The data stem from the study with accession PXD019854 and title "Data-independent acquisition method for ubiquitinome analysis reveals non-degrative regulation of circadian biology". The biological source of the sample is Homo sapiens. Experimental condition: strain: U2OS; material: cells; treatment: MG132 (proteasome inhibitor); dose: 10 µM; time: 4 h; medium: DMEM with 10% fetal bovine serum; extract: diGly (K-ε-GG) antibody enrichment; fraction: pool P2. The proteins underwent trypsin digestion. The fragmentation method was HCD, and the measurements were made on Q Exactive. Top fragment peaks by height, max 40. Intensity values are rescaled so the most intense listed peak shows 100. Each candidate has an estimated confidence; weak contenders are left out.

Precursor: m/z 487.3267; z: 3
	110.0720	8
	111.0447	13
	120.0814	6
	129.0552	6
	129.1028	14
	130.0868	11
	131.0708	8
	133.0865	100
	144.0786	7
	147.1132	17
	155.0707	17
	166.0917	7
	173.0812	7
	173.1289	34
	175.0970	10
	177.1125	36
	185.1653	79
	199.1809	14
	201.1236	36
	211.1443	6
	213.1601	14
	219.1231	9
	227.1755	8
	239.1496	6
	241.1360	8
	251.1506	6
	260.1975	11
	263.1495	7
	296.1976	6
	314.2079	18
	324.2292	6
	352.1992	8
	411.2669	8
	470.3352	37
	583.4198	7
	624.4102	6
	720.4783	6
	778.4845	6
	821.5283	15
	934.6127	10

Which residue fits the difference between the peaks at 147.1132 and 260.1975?
The gap amounts to 113.0843; the matching residue is leucine or isoleucine (L/I) at residue mass 113.0841.

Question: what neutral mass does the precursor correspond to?
1458.958 Da, obtained as 3 × (m/z − 1.00728).

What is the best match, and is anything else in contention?
1. VISLLLTHLPLLK (confidence 0.99)

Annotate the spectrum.
110.0720 (Imm-H), 129.1028 (y1-H2O+), 130.0868 (y1-NH3+), 147.1132 (y1+), 185.1653 (a2+), 213.1601 (b2+), 260.1975 (y2+), 296.1976 (internal-ISL-H2O), 314.2079 (internal-ISL), 324.2292 (internal-LPL), 352.1992 (internal-LTH), 411.2669 (y7++), 470.3352 (y4+), 583.4198 (y5+), 624.4102 (y11++), 720.4783 (y6+), 821.5283 (y7+), 934.6127 (y8+)

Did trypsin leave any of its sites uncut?
Missed sites: 0.

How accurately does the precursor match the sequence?
The computed m/z is 487.3252; the error is therefore +3.1 ppm.